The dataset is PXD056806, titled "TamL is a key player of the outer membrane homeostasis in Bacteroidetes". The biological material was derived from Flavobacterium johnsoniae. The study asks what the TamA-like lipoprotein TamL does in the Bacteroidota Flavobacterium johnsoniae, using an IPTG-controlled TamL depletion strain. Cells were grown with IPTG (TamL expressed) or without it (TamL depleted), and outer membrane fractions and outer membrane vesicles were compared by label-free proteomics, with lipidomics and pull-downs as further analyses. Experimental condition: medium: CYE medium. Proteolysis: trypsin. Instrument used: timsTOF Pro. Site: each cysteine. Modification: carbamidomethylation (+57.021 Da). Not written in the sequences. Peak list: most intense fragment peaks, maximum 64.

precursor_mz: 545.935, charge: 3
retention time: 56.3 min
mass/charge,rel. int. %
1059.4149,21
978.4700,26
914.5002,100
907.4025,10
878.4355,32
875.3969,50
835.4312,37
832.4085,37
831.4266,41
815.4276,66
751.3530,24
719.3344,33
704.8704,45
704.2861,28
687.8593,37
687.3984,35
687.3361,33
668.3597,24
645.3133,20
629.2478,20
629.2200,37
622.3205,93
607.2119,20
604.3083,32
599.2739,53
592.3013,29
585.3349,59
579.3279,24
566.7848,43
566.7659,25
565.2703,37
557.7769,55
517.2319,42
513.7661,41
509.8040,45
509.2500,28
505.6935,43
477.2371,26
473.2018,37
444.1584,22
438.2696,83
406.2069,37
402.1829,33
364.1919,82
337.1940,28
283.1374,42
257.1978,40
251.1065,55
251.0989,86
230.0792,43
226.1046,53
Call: GGDYSLEVETFYKK
Match confidence: fairly confident, 90%
Other possibilities: none close
Calculated mass: 1634.7828 Da
Share of listed intensity explained: 26%
Bond coverage: 6 of 13
Order not shown by the fragments: G1-D3, S5-E7, E9-T10, Y12-K14
Marked peaks: 438.2696 (y3 +YKK); 585.3349 (y4 +F); 815.4276 (y6 +ET); 914.5002 (y7 +V); 622.3205 (y10^2 +SLE); 230.0792 (b3 +GGD); 257.1978 (y2-18); 513.7661 (y8-17^2); 704.2861 (b7-18)